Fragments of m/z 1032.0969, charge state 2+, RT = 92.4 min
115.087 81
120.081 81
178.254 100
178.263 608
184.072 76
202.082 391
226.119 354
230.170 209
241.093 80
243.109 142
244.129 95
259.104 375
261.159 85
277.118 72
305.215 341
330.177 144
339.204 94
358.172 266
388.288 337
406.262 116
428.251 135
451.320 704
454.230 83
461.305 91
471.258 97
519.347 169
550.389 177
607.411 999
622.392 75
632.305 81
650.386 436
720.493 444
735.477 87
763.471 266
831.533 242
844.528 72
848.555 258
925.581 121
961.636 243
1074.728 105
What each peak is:
y1 +K(tmtpro): 451.320
y2 +V: 550.389
y3 +G: 607.411
y4 +I: 720.493
y5 +Q: 848.555
y6 +L: 961.636
y7 +L: 1074.728
b2 +NS: 202.082
b3 +G: 259.104
b4 +V: 358.172
b5 +L: 471.258
y5-NH3: 831.533
b2-H2O: 184.072
b3-H2O: 241.093
b5-NH3: 454.230
a4: 330.177
SGV-H2O internal: 226.119
NQ internal: 243.109
SGV internal: 244.129
LF internal: 261.159
FE internal: 277.118
imm. F: 120.081
cleaved tag: 305.215
Proposed sequence: NSGVLFENQLLQIGVK(tmtpro) (almost certain)
Chemical formula: C87[13C]7H156N22[15N]2O27
Mass error: +2.2 ppm
Matched intensity: 66%
Taxon: Mus musculus
Precursor neutral mass: 2062.179 Da
Order not fixed by the main ion series: N1-S2, F6-Q9

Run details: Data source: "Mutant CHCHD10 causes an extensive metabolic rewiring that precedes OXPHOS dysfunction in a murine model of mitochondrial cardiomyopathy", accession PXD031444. Taxon: Mus musculus. Sample conditions: material: heart. The protease used was trypsin. Tandem mass spectra were obtained on Orbitrap Fusion Lumos by means of HCD fragmentation.